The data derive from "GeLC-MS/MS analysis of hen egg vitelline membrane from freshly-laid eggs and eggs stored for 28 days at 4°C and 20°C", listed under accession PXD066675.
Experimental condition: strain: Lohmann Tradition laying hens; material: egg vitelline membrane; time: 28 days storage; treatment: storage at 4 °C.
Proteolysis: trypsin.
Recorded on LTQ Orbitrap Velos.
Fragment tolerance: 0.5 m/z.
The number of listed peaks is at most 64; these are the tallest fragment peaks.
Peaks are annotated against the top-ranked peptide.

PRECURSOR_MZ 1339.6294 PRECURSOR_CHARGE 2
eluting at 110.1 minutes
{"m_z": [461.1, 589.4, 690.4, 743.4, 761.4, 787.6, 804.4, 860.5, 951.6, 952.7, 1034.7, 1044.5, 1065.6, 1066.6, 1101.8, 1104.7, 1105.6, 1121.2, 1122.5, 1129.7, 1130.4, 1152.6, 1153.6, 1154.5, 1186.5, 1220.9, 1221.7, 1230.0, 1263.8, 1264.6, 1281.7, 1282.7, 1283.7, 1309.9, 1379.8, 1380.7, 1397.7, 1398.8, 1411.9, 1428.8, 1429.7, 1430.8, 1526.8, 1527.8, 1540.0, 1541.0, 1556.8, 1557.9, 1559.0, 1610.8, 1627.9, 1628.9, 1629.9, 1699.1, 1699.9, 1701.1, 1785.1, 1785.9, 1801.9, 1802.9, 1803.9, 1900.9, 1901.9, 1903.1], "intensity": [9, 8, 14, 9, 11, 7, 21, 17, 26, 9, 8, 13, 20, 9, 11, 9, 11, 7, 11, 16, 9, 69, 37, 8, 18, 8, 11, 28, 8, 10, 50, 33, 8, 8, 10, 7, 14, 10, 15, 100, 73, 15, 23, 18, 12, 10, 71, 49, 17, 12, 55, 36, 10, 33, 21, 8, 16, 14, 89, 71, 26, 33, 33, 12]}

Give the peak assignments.
589.4 is y5 | 690.4 is y6 +T | 804.4 is y7 +N | 951.6 is y8 +F | 1065.6 is y9 +N | 1152.6 is y10 +S | 1281.7 is y11 +E | 1428.8 is y12 +F | 1556.8 is y13 +K | 1627.9 is y14 +A | 1699.1 is y15 +A | 1801.9 is y16 +C | 1900.9 is y17 +V | 1129.7 is y20²⁺ +GNW | 1186.5 is y21²⁺ +L | 1230.0 is y22²⁺ +S | 1122.5 is b11 | 1397.7 is b13 +KF | 1526.8 is b14 +E | 787.6 is y7-NH3 | 1264.6 is y11-NH3 | 1610.8 is y14-NH3 | 1220.9 is y22-H2O²⁺ | 761.4 is b7-NH3 | 860.5 is b8-NH3 | 1104.7 is b11-H2O | 1105.6 is b11-NH3 | 1379.8 is b13-H2O | 952.7 is y8 isotope | 1066.6 is y9 isotope | 1153.6 is y10 isotope | 1282.7 is y11 isotope | 1398.8 is b13 isotope | 1429.7 is y12 isotope | 1527.8 is b14 isotope | 1557.9 is y13 isotope | 1628.9 is y14 isotope | 1699.9 is y15 isotope | 1802.9 is y16 isotope | 1901.9 is y17 isotope

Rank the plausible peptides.
  GYSLGNWVCAAKFESNFNTQATNR 0.99

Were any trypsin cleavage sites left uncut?
1 skipped, after K12.

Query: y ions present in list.
y5, y6, y7, y8, y9, y10, y11, y12, y13, y14, y15, y16, y17, y20, y21 and y22.

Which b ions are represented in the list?
b11, b13 and b14.

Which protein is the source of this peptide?
Lysozyme C (LYZ, P00698), residues 40 to 63.